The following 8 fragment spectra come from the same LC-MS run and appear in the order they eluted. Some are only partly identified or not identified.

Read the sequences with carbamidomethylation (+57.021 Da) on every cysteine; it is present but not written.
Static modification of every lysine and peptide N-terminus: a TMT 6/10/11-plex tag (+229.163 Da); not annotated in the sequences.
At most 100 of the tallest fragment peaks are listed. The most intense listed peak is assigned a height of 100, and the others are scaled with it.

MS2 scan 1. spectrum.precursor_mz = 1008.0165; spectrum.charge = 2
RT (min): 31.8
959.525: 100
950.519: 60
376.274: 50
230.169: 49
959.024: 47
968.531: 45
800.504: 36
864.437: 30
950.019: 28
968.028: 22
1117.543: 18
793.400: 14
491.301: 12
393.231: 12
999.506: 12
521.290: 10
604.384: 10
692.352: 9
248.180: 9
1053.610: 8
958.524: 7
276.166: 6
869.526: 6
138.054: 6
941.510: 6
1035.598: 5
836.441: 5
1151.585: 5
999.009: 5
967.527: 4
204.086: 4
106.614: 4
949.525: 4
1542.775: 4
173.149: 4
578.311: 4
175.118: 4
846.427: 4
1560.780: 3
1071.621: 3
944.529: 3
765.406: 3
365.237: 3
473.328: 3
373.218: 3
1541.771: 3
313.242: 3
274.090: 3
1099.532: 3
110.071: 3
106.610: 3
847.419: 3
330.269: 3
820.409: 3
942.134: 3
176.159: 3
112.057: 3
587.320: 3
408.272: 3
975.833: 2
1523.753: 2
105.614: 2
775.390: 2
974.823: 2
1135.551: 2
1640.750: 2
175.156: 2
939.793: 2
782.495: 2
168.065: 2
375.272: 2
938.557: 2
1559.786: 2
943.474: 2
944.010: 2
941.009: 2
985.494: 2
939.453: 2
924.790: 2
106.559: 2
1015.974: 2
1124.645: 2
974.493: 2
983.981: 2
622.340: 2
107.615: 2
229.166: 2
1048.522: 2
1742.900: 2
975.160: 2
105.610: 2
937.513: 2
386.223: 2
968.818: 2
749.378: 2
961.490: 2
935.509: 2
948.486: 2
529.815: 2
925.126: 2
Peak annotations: y1 +K at 376.274 | y2 +D at 491.301 | y3 +L at 604.384 | y5 +PV at 800.504 | y8 +PSS[Phospho] at 1151.585 | b1 +Y at 393.231 | b2 +Q at 521.290 | b3 +G at 578.311 | b4 +N at 692.352 | b5 +T at 793.400 | b6 +A at 864.437 | b7 +P at 961.490 | b8 +S at 1048.522 | y5-H2O at 782.495 | y6-H3PO4 at 869.526 | y8-H3PO4 at 1053.610 | y9-H3PO4 at 1124.645 | b5-H2O at 775.390 | b6-H2O at 846.427 | b6-NH3 at 847.419 | b7-H2O at 943.474 | b9-H3PO4 at 1117.543 | b13-H3PO4 at 1541.771 | a1 at 365.237 | a5 at 765.406 | a6 at 836.441 | prec-H3PO4++ at 959.024 | prec-H2O++ at 999.009 | prec-NH3++ at 999.506 | intact tag at 230.169 | prec-H3PO4++ 13C at 959.525 | b13-H3PO4 13C at 1542.775
Match: YQGNTAPSS[Phospho]PVLDK (prob. 99%)
Calculated mass: 2014.0178 Da; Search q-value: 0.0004; Measured neutral mass: 2014.018 Da

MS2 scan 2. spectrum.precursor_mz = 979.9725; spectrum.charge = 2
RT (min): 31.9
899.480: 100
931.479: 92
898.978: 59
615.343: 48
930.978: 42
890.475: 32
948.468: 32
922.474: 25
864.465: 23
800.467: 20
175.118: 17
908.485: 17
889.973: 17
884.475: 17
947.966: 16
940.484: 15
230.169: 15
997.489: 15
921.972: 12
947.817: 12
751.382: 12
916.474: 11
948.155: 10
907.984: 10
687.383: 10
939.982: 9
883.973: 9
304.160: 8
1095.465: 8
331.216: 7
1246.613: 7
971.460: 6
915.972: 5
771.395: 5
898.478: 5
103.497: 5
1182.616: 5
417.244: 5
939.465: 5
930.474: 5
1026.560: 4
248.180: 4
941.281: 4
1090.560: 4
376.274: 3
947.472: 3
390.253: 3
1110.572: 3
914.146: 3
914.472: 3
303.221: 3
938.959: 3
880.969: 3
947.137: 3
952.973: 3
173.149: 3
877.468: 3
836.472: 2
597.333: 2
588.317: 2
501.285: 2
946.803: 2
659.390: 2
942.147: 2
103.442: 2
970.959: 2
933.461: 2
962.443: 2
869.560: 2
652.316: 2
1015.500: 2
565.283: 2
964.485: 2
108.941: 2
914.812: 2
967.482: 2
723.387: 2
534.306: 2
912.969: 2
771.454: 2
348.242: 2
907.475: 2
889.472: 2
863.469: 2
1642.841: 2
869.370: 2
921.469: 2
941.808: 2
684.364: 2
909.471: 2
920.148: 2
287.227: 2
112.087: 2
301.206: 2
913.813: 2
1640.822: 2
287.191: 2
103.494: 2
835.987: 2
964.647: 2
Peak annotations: y1 +R at 175.118 | y2 +E at 304.160 | y3 +L at 417.244 | y5 +PT at 615.343 | y7 +SS[Phospho] at 869.370 | y9 +PE at 1095.465 | b1 +T at 331.216 | b3 +SM[Oxidation] at 565.283 | b4 +S at 652.316 | b5 +V at 751.382 | b6 +I at 864.465 | b8 +PE at 1090.560 | y5-H2O at 597.333 | y6-H3PO4 at 684.364 | y7-H3PO4 at 771.395 | y9-H3PO4 at 997.489 | y10-H3PO4 at 1110.572 | b3-CH4SO at 501.285 | b4-CH4SO at 588.317 | b5-CH4SO at 687.383 | b6-CH4SO at 800.467 | b8-CH4SO at 1026.560 | b10-H3PO4 at 1246.613 | a1 at 303.221 | a2 at 390.253 | a5 at 723.387 | a6 at 836.472 | prec-H3PO4++ at 930.978 | prec-CH4SO++ at 947.966 | prec-H2O++ at 970.959 | prec-NH3++ at 971.460 | immonium R-NH3 at 112.087 | intact tag at 230.169 | prec-H3PO4++ 13C at 931.479 | prec-CH4SO++ 13C at 948.468
Match: TSM[Oxidation]SVIPESS[Phospho]PTLER (prob. 95%)
Calculated mass: 1957.9271 Da; Measured neutral mass: 1957.930 Da

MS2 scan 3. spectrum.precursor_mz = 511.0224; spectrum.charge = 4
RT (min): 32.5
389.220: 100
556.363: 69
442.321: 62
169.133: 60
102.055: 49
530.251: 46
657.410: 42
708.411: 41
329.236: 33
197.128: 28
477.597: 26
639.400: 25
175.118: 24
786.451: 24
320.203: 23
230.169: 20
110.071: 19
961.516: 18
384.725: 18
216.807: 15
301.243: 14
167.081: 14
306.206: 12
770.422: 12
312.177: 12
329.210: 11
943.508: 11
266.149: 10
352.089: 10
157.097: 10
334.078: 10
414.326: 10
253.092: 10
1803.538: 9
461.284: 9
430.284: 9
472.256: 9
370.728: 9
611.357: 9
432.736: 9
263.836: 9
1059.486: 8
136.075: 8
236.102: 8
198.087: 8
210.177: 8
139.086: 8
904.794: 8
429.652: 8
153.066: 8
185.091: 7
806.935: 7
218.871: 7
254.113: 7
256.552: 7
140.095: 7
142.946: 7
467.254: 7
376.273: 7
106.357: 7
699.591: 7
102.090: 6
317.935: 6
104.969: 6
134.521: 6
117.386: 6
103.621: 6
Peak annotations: y1 +R at 175.118 | y2 +H at 312.177 | y5 +VTV at 611.357 | y6 +P at 708.411 | y9 +PSS[Phospho] at 1059.486 | y9++ at 530.251 | b1 +V at 329.236 | b2 +I at 442.321 | b3 +N at 556.363 | b4 +T at 657.410 | b5 +E at 786.451 | y7-H3PO4++ at 389.220 | y8-H3PO4++ at 432.736 | y9-H3PO4 at 961.516 | b4-H2O at 639.400 | a1 at 301.243 | a2 at 414.326 | int(PS-CO) at 157.097 | int(PS-H2O) at 167.081 | int(PV-CO) at 169.133 | int(PS) at 185.091 | int(PV) at 197.128 | int(PSS[Phospho]-H2O) at 334.078 | int(PSS[Phospho]) at 352.089 | immonium E at 102.055 | immonium H at 110.071 | intact tag at 230.169
Match: VINTEPVPSS[Phospho]PVTVHR (prob. 98%)
Calculated mass: 2040.0608 Da; Measured neutral mass: 2040.060 Da

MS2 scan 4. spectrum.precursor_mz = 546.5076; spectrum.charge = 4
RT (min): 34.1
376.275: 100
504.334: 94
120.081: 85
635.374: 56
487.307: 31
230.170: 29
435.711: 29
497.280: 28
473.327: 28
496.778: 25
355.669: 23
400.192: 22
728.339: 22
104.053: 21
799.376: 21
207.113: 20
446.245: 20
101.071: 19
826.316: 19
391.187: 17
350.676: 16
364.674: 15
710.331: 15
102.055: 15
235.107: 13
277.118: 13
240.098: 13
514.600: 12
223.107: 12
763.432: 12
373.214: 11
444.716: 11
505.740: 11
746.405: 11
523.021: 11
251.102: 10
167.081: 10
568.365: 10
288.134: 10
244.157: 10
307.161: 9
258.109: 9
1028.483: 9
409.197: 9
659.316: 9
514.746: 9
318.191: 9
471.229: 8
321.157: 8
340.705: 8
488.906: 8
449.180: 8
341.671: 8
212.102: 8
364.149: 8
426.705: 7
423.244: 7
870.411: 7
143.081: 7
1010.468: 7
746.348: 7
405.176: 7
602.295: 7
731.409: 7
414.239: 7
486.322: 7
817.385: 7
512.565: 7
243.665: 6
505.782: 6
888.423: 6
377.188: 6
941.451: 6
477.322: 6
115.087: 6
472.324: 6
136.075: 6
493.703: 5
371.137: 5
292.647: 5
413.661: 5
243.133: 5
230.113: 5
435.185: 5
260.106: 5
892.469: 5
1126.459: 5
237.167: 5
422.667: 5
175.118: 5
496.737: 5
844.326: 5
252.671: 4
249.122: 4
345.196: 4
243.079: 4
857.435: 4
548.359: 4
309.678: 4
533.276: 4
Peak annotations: y1 +K at 376.275 | y2 +Q at 504.334 | y2++ at 252.671 | y3 +M at 635.374 | y3++ at 318.191 | y4 +Q at 763.432 | y5 +E at 892.469 | b1 +D at 345.196 | b2 +T at 446.245 | b3 +S at 533.276 | b6 +S[Phospho]GS at 844.326 | y2-H2O at 486.322 | y2-NH3 at 487.307 | y2-NH3++ at 244.157 | y3-NH3++ at 309.678 | y4-NH3 at 746.405 | b4-H3PO4 at 602.295 | b5-H3PO4 at 659.316 | b6-H3PO4 at 746.348 | b6-H2O at 826.316 | b7-H3PO4 at 817.385 | b8-H3PO4 at 888.423 | b10-H2O at 1126.459 | prec+++ at 728.339 | int(AA-CO) at 115.087 | int(AA) at 143.081 | int(SF-CO) at 207.113 | int(SAA-H2O) at 212.102 | int(SAA) at 230.113 | int(SF) at 235.107 | int(EQ-H2O) at 240.098 | int(FE-CO) at 249.122 | int(EQ) at 258.109 | int(QM) at 260.106 | int(FE) at 277.118 | int(SFE) at 364.149 | int(FEQ) at 405.176 | int(ASFE) at 435.185 | immonium Q at 101.071 | immonium E at 102.055 | immonium M at 104.053 | immonium F at 120.081 | intact tag at 230.170
Match: DTSS[Phospho]GSAAASFEQMQK (prob. 85%) or DTS[Phospho]SGSAAASFEQMQK (prob. 10%)
Calculated mass: 2182.0019 Da; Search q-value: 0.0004; Measured neutral mass: 2182.001 Da

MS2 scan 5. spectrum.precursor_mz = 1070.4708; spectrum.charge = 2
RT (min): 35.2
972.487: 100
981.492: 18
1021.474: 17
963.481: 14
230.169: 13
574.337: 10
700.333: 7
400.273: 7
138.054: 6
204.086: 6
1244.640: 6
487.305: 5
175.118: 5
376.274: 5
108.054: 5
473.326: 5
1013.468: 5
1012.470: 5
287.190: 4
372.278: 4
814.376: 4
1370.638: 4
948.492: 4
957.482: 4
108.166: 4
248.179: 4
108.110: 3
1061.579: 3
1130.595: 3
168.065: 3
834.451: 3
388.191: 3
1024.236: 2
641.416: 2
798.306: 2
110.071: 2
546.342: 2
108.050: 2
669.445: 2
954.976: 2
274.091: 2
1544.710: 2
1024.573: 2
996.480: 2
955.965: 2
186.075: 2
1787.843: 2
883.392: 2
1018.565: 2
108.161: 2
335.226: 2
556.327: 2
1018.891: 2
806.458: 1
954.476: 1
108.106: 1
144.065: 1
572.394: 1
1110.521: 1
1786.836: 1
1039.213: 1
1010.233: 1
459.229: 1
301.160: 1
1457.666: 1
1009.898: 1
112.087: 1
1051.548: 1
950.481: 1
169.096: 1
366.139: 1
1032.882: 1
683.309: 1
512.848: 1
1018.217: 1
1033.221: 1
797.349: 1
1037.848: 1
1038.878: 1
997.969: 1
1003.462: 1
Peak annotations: y1 +R at 175.118 | y8 at 798.306 | b1 +G at 287.190 | b2 +I at 400.273 | b3 +S at 487.305 | b4 +S at 574.337 | b6 +PY at 834.451 | b7 +N at 948.492 | b8 +L at 1061.579 | y3-H3PO4 at 301.160 | y4-H3PO4 at 388.191 | y5-H3PO4 at 459.229 | y8-H3PO4 at 700.333 | y9-H3PO4 at 814.376 | b4-H2O at 556.327 | b9-H3PO4 at 1130.595 | b10-H3PO4 at 1244.640 | a2 at 372.278 | a4 at 546.342 | a6 at 806.458 | prec-H3PO4++ at 1021.474 | immonium R-NH3 at 112.087 | intact tag at 230.169
Match: GISSPYNLS[Phospho]NPGSASGS[Phospho]R (prob. 80%) or GISSPYNLS[Phospho]NPGSAS[Phospho]GSR (prob. 20%)
Measured neutral mass: 2138.927 Da

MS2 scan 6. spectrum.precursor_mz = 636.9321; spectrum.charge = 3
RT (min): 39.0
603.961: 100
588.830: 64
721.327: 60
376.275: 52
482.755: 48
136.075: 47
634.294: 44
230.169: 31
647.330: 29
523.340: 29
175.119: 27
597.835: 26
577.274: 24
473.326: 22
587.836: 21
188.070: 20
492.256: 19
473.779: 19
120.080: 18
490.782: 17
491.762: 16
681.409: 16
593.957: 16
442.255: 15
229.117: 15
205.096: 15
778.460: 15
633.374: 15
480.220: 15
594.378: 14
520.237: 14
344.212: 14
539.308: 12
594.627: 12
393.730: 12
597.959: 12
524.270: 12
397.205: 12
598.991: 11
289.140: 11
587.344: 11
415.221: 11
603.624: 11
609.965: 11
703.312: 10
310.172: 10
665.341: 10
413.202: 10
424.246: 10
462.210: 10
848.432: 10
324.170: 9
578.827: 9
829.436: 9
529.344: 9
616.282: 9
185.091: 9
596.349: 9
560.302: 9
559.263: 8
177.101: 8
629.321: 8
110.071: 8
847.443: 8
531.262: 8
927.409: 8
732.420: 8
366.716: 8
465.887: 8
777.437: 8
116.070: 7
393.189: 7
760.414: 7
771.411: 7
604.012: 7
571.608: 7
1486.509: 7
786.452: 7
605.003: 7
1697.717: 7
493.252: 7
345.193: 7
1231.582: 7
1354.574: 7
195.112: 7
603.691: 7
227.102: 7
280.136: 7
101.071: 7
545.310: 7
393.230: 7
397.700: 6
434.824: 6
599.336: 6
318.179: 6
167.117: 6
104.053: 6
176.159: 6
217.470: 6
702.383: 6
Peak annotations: y1 +R at 175.119 | y3 +MS at 393.189 | y4 +S at 480.220 | y5 +P at 577.274 | y5++ at 289.140 | y6 +G at 634.294 | y7 +S at 721.327 | b1 +N at 344.212 | y4-H2O at 462.210 | y5-H2O at 559.263 | y5-H2O++ at 280.136 | y6-H2O at 616.282 | y7-H2O at 703.312 | b3-H3PO4 at 560.302 | b4-H3PO4 at 647.330 | b5-H3PO4 at 760.414 | b6-H3PO4 at 927.409 | immonium M at 104.053 | immonium F at 120.080 | immonium Y at 136.075 | intact tag at 230.169
Match: NFS[Phospho]SLS[Phospho]YSGPSMSR (prob. 35%) or NFS[Phospho]SLSY[Phospho]SGPSMSR (prob. 30%) or NFSS[Phospho]LS[Phospho]YSGPSMSR (prob. 10%) or NFSS[Phospho]LSY[Phospho]SGPSMSR (prob. 10%)
Measured neutral mass: 1907.774 Da

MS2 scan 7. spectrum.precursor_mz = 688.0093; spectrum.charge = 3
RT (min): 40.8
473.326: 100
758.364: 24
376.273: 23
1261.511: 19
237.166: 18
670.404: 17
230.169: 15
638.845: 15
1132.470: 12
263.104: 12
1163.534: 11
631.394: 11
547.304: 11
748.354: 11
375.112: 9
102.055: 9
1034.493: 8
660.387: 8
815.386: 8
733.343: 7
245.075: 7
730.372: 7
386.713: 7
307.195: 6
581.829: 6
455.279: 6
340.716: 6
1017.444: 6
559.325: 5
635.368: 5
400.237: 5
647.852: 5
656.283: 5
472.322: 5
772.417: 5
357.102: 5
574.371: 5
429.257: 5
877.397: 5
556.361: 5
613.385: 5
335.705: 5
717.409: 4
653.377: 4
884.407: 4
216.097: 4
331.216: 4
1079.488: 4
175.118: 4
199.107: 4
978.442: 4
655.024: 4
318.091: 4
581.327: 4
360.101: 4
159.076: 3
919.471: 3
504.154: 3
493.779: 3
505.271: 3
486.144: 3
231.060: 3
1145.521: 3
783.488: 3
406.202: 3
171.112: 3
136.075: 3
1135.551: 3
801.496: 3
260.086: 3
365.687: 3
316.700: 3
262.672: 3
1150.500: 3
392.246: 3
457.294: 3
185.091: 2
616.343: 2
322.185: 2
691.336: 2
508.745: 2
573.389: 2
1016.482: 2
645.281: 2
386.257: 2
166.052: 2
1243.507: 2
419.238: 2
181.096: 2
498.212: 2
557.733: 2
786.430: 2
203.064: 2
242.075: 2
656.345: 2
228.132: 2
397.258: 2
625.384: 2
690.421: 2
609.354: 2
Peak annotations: y1 +K at 376.273 | y2 +P at 473.326 | y2++ at 237.166 | y3 +T at 574.371 | y4 +G at 631.394 | y6 +LG at 801.496 | b1 +T at 331.216 | b2 +S[Phospho] at 498.212 | b3 +F at 645.281 | b4 +I at 758.364 | b5 +G at 815.386 | b7 +SD at 1017.444 | b8 +D at 1132.470 | b9 +E at 1261.511 | y3-H2O at 556.361 | y4-H2O at 613.385 | y4-H2O++ at 307.195 | y5-H2O at 670.404 | y5-H2O++ at 335.705 | y6-H2O at 783.488 | y6-H2O++ at 392.246 | b2-H3PO4 at 400.237 | b3-H3PO4 at 547.304 | b4-H3PO4 at 660.387 | b5-H3PO4 at 717.409 | b6-H2O at 884.407 | b7-H3PO4 at 919.471 | b8-H3PO4 at 1034.493 | b9-H3PO4 at 1163.534 | b9-H2O at 1243.507 | a4 at 730.372 | int(GT) at 159.076 | int(IG) at 171.112 | int(TP-H2O) at 181.096 | int(TP) at 199.107 | int(SD) at 203.064 | int(GGT) at 216.097 | int(LGG) at 228.132 | int(DD) at 231.060 | int(GSD-H2O) at 242.075 | int(DE) at 245.075 | int(GSD) at 260.086 | int(SDD) at 318.091 | int(DDE) at 360.101 | int(GSDD) at 375.112 | immonium E at 102.055 | intact tag at 230.169
Match: TS[Phospho]FIGSDDELGGTPK (prob. 98%)
Calculated mass: 2061.0073 Da; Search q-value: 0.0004; Measured neutral mass: 2061.006 Da

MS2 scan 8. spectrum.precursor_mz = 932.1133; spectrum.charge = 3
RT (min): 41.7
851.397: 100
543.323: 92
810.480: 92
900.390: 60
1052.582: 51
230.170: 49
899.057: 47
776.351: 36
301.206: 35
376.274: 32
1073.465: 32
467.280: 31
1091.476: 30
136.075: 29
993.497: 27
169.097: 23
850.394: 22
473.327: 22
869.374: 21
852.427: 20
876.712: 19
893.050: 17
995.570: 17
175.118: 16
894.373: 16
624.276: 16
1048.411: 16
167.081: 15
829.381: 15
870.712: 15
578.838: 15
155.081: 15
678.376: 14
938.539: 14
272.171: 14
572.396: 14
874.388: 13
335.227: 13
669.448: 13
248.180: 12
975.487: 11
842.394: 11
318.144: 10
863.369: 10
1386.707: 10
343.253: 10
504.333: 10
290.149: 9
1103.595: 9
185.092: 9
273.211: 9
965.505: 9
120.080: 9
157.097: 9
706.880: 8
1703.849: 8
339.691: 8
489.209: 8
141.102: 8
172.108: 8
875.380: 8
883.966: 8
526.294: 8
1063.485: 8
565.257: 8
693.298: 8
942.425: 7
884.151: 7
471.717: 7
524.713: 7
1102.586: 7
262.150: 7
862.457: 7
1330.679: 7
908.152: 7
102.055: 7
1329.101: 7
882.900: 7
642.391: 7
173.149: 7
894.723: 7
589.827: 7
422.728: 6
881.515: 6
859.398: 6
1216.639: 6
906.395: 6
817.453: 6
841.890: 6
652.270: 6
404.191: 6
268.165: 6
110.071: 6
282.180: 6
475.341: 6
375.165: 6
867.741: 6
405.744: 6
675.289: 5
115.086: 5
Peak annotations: y1 +R at 175.118 | y2 +S at 262.150 | y5 +PAI at 543.323 | y6 +V at 642.391 | y8 +PA at 810.480 | y8++ at 405.744 | y9 +A at 881.515 | y10 +G at 938.539 | y11 +G at 995.570 | y12 +G at 1052.582 | y16 at 1386.707 | y19 +PGY at 1703.849 | y19++ at 852.427 | b1 +A at 301.206 | b3 +PS[Phospho] at 565.257 | b5 +PN at 776.351 | b8 +PSM at 1091.476 | y5-NH3 at 526.294 | b3-H3PO4 at 467.280 | b5-H3PO4 at 678.376 | b7-H3PO4 at 862.457 | b7-H2O at 942.425 | b8-H3PO4 at 993.497 | b8-H2O at 1073.465 | a1 at 273.211 | a8 at 1063.485 | int(PAV) at 268.165 | int(PAI) at 282.180 | int(PGY) at 318.144 | int(PGYG) at 375.165 | int(PGYGGG) at 489.209 | int(PNPSMP) at 624.276 | immonium Y at 136.075 | intact tag at 230.170
Match: APS[Phospho]PNPSMPGYGGGYGGGAPAVPAISR (prob. 99%)
Calculated mass: 2793.3149 Da; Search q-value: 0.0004; Measured neutral mass: 2793.318 Da

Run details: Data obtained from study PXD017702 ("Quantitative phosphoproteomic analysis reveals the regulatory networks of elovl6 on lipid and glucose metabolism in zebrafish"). Sampled organism(s): Danio rerio. The study asks how loss of the fatty acid elongase elovl6 rewires lipid and glucose metabolism in zebrafish liver. Livers of wild-type and elovl6 knockout fish (three fish pooled per sample, three samples per genotype) were analysed by transcriptomics, TMT proteomics and TMT phosphoproteomics. These runs are high-pH fractions of one TMT-labelled, phosphopeptide-enriched pool holding both genotypes. The protein sample was treated with trypsin for digestion. Spectra were recorded on Q Exactive Plus using HCD fragmentation.